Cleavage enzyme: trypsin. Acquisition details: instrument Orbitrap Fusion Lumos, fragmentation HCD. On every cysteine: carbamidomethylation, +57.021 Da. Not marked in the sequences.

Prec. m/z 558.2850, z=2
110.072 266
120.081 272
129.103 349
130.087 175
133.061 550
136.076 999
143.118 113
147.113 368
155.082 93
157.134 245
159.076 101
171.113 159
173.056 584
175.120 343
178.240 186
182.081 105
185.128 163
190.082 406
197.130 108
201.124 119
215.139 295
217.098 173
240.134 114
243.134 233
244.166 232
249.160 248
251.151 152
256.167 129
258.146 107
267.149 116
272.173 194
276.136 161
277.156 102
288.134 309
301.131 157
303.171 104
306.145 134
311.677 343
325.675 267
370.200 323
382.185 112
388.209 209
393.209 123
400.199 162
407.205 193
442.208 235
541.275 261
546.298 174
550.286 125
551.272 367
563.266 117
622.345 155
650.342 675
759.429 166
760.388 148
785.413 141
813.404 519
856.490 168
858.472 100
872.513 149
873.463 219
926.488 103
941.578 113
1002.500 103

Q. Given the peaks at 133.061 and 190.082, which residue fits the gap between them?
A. A gap of 57.021 fits glycine (G), residue mass 57.021.

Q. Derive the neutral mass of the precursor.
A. 1114.555 Da, i.e. (m/z − 1.00728) × 2.

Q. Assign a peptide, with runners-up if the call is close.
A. HLHYVYLGN (firm, 99%)

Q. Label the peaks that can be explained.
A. 110.07: immonium H, 133.06: y1, 136.08: immonium Y, 143.12: int. LG-CO, 171.11: int. LG, 173.06: y2-NH3, 190.08: y2, 249.16: int. YL-CO, 251.15: b2, 277.16: int. YL, 301.13: int. HY, 325.68: b5^2, 370.20: b3-H2O, 388.21: b3, 400.20: int. HYV, 407.21: b6^2, 551.27: b4, 622.35: a5, 650.34: b5, 785.41: a6, 813.40: b6, 926.49: b7

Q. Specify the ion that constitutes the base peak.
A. The ion observed at m/z 136.076 is immonium Y. It represents the immonium ion of tyrosine.

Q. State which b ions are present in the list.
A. b2, b3, b4, b5, b6 and b7.

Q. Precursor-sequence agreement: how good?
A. With a calculated m/z of 558.2853, the error comes to -0.5 ppm.

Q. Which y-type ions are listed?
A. y1 and y2.